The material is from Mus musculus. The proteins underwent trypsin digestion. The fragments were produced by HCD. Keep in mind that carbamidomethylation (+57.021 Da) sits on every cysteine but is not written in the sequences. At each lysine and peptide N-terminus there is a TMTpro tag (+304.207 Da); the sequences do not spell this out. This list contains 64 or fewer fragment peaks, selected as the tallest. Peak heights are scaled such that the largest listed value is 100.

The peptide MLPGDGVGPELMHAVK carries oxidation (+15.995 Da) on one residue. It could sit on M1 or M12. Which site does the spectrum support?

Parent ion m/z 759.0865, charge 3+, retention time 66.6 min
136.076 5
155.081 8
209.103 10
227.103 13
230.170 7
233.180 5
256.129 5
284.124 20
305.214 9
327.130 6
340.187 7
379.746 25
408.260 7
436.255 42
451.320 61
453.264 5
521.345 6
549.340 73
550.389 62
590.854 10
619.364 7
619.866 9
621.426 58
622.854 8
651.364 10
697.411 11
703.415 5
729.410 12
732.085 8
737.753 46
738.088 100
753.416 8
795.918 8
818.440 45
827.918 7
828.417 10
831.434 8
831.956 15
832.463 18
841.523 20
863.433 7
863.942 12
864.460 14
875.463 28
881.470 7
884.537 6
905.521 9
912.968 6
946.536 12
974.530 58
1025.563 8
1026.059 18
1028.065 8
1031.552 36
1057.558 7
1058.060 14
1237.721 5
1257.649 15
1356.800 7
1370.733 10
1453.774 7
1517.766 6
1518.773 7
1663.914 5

The modification must be on M12, not on M1, to fit b2+ at 549.340, b5+ at 818.440 and b7+ at 974.530. The modification is located at M12, i.e. MLPGDGVGPELM(ox)HAVK.

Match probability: 99%
Peak assignments:
- y1+, 451.320
- y2+, 550.389
- y3+, 621.426
- y4++, 379.746
- y5+, 905.521
- y5++, 453.264
- y8++, 622.854
- y9++, 651.364
- y11++, 729.410
- b1+, 436.255
- b2+, 549.340
- b4+, 703.415
- b5+, 818.440
- b6+, 875.463
- b7+, 974.530
- b8+, 1031.552
- b10+, 1257.649
- b11+, 1370.733
- b12+, 1517.766
- b13++, 827.918
- b14++, 863.433
- b15++, 912.968
- y5-CH4SO+, 841.523
- y8-CH4SO++, 590.854
- y9-CH4SO+, 1237.721
- y9-CH4SO++, 619.364
- y11-CH4SO++, 697.411
- b12-CH4SO+, 1453.774
- a1+, 408.260
- a2+, 521.345
- a7+, 946.536
- p-CH4SO+++, 737.753
- p-NH3+++, 753.416
- internal PG, 155.081
- internal HA, 209.103
- internal PE, 227.103
- internal GPE, 284.124
- internal PGDG, 327.130
- internal PEL, 340.187
- intact tag, 305.214
- y9-CH4SO++ isotope, 619.866
- p-CH4SO+++ isotope, 738.088
- b13++ isotope, 828.417
- b14++ isotope, 863.942
- b12+ isotope, 1518.773